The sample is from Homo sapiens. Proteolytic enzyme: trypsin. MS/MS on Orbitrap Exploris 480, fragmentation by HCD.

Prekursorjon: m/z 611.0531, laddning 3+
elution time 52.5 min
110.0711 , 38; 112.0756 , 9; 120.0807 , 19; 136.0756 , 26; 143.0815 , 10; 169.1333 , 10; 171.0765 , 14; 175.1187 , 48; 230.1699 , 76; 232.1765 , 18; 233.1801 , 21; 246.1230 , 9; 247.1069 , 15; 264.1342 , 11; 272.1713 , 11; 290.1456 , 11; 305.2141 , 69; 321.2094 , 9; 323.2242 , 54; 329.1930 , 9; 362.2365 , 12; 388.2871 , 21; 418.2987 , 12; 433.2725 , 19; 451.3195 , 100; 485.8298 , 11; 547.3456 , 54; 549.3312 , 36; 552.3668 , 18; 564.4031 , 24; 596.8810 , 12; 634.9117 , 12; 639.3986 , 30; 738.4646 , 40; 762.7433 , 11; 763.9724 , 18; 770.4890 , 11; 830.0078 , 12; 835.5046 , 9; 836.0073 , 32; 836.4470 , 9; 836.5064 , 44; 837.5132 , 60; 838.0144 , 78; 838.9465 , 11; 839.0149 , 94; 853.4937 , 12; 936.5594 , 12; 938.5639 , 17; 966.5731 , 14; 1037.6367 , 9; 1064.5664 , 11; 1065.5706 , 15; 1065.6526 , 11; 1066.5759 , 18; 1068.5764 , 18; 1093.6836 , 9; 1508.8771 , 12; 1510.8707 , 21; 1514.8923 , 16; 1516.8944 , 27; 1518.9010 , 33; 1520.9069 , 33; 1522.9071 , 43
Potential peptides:
1. [+304.2071]-QK[+304.2071]LN[+0.9840]VSTK[+304.2071] (confidence 99%)
Modifications: a TMTpro tag on the N-terminus, a TMTpro tag on K2, deamidation on N4 and a TMTpro tag on K8 | Chemical formula: C63[13C]21H146N14[15N]6O23 | Theoretical neutral mass: 1830.1396 Da | Precursor mass error: -1.2 ppm | Cleavages seen: 7 of 7 | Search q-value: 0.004 | Protein: Myosin-11 (MYH11, P35749) | Residues: 1330-1337 | Protein's organism: Homo sapiens | Order taken from the database: none
Assignments:
110.0711 , 38 <?>; 112.0756 , 9 <?>; 120.0807 , 19 <?>; 136.0756 , 26 <?>; 143.0815 , 10 <?>; 169.1333 , 10 <?>; 171.0765 , 14 <?>; 175.1187 , 48 <?>; 230.1699 , 76 <?>; 232.1765 , 18 <?>; 233.1801 , 21 <?>; 246.1230 , 9 <?>; 247.1069 , 15 <?>; 264.1342 , 11 <?>; 272.1713 , 11 <?>; 290.1456 , 11 <?>; 305.2141 , 69 <intact tag>; 321.2094 , 9 <?>; 323.2242 , 54 <?>; 329.1930 , 9 <?>; 362.2365 , 12 <?>; 388.2871 , 21 <?>; 418.2987 , 12 <?>; 433.2725 , 19 <b1>; 451.3195 , 100 <y1>; 485.8298 , 11 <?>; 547.3456 , 54 <b4++>; 549.3312 , 36 <?>; 552.3668 , 18 <y2>; 564.4031 , 24 <?>; 596.8810 , 12 <b5++>; 634.9117 , 12 <?>; 639.3986 , 30 <y3>; 738.4646 , 40 <y4>; 762.7433 , 11 <?>; 763.9724 , 18 <?>; 770.4890 , 11 <?>; 830.0078 , 12 <?>; 835.5046 , 9 <?>; 836.0073 , 32 <?>; 836.4470 , 9 <?>; 836.5064 , 44 <?>; 837.5132 , 60 <?>; 838.0144 , 78 <?>; 838.9465 , 11 <?>; 839.0149 , 94 <?>; 853.4937 , 12 <y5>; 936.5594 , 12 <?>; 938.5639 , 17 <?>; 966.5731 , 14 <y6>; 1037.6367 , 9 <?>; 1064.5664 , 11 <?>; 1065.5706 , 15 <?>; 1065.6526 , 11 <?>; 1066.5759 , 18 <?>; 1068.5764 , 18 <?>; 1093.6836 , 9 <b4>; 1508.8771 , 12 <?>; 1510.8707 , 21 <?>; 1514.8923 , 16 <?>; 1516.8944 , 27 <?>; 1518.9010 , 33 <?>; 1520.9069 , 33 <?>; 1522.9071 , 43 <?>